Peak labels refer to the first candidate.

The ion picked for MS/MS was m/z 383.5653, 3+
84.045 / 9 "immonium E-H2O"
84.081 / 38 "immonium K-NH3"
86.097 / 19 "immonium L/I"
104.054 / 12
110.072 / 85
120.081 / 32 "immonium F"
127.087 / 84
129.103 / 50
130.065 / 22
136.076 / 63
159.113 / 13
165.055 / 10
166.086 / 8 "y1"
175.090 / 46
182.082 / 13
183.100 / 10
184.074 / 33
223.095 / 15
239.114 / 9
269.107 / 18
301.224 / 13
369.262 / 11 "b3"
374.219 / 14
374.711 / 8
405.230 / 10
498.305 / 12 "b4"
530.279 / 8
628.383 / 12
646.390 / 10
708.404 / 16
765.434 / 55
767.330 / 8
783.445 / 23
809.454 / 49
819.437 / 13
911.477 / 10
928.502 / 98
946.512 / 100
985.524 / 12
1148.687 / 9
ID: RVLEKTKQF
ID confidence: fairly confident
Other candidates: none found
Mods: none
Monoisotopic mass: 1147.6713 Da
Explained intensity: 12%
Backbone bonds with an ion: 3 of 8
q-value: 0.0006
Organism: Homo sapiens
Measured neutral mass: 1147.674 Da

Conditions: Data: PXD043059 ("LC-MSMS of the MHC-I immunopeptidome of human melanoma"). The biological source of the sample is Homo sapiens. Experimental condition: extract: MHC class I immunoprecipitated peptides. Digestion protocol: none (no protease). Measured on orbitrap.